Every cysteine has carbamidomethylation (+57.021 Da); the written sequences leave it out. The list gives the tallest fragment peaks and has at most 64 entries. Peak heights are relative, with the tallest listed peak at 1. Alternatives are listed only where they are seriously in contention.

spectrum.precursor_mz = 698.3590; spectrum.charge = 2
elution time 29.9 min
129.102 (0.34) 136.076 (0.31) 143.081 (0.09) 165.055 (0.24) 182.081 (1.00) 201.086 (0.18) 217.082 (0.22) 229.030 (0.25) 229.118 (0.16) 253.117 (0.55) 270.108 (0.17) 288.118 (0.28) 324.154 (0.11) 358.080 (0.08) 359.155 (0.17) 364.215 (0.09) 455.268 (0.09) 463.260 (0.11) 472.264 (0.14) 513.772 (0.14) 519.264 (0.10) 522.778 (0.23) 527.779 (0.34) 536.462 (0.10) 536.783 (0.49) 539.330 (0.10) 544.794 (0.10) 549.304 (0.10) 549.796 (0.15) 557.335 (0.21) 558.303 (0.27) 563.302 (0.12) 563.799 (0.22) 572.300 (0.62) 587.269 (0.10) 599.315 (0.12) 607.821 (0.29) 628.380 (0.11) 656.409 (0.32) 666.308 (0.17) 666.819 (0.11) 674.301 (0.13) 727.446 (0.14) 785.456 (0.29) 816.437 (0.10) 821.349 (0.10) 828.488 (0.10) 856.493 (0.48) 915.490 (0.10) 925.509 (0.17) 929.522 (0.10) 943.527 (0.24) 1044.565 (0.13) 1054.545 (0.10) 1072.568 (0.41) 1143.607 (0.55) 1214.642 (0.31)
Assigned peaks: imm. Y at 136.076, internal AA at 143.081, y1 at 182.081, internal EA at 201.086, internal SE at 217.082, internal VE at 229.118, y2 at 253.117, internal EAS-H2O at 270.108, internal EAS at 288.118, y3 at 324.154, internal ASEA at 359.155, b9-H2O 2+ at 463.260, b9 2+ at 472.264, b10-H2O 2+ at 527.779, b10 2+ at 536.783, b5-H2O at 539.330, b5 at 557.335, b11-H2O 2+ at 563.302, b11-NH3 2+ at 563.799, b11 2+ at 572.300, b12-NH3 2+ at 599.315, b12 2+ at 607.821, b6 at 656.409, b7 at 785.456, a8 at 828.488, b8 at 856.493, b9-H2O at 925.509, b9 at 943.527, a10 at 1044.565, b10-H2O at 1054.545, b10 at 1072.568, b11 at 1143.607, b12 at 1214.642
Matches:
- KKNSVVEASEAAY [confident]
Modifications: none
Elemental formula: C60H98N16O22
Calculated monoisotopic mass: 1394.7042 Da
Explained intensity: 73%
Backbone bonds with an ion: 8 of 12
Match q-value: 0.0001
Taxon: Homo sapiens
Precursor neutral mass: 1394.703 Da
Residues the ladder does not order: K1-V5

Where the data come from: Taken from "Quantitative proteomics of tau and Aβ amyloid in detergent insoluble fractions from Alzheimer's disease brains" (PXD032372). The sample was obtained from Homo sapiens. Conditions of this sample: material: frontal cortex; clinical group: Alzheimer's disease. Digested with Lys-N. MS instrument: Orbitrap Eclipse | fragmentation: HCD.